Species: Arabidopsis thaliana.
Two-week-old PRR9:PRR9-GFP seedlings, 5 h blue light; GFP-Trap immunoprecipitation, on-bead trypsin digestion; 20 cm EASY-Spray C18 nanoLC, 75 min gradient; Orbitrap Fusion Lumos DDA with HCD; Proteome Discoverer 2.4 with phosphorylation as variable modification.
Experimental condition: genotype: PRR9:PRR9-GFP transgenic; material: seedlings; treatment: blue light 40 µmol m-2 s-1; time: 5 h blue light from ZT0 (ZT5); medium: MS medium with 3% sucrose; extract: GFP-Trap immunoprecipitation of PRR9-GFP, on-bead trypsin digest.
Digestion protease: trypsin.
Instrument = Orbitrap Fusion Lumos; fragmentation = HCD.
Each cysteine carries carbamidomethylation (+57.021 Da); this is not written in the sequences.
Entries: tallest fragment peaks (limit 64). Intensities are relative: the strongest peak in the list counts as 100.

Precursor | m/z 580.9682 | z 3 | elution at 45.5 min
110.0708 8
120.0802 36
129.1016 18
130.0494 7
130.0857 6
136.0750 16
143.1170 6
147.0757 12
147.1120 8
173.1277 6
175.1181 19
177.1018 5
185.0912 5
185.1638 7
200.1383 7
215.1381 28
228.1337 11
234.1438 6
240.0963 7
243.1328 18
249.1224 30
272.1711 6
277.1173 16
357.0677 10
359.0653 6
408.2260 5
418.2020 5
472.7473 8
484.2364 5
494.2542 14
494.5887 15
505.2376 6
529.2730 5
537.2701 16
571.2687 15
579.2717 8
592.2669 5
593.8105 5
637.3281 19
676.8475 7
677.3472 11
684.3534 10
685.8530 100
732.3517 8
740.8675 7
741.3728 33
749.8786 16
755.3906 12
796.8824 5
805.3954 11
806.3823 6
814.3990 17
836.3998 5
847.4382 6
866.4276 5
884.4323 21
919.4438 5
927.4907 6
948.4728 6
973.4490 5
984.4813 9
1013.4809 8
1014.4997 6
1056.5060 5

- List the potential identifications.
  LEQPSIEENQELRR
Estimated confidence: confident, 99%

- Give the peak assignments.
  175.1181 y1+
185.0912 internal PS
215.1381 a2+
243.1328 b2+
408.2260 y6++
472.7473 y7++
537.2701 y8++
593.8105 y9++
637.3281 y10++
676.8475 y11-H2O++
677.3472 y11-H2O++ M+1
685.8530 y11++
741.3728 y12-NH3++
749.8786 y12++
805.3954 y13-H2O++
814.3990 y13++
1056.5060 y8-NH3+

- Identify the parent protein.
  Pumilio homolog 6, chloroplastic (APUM6, Q9C5E7), residues 848 to 861 (not unique: other genes encoding it, 1).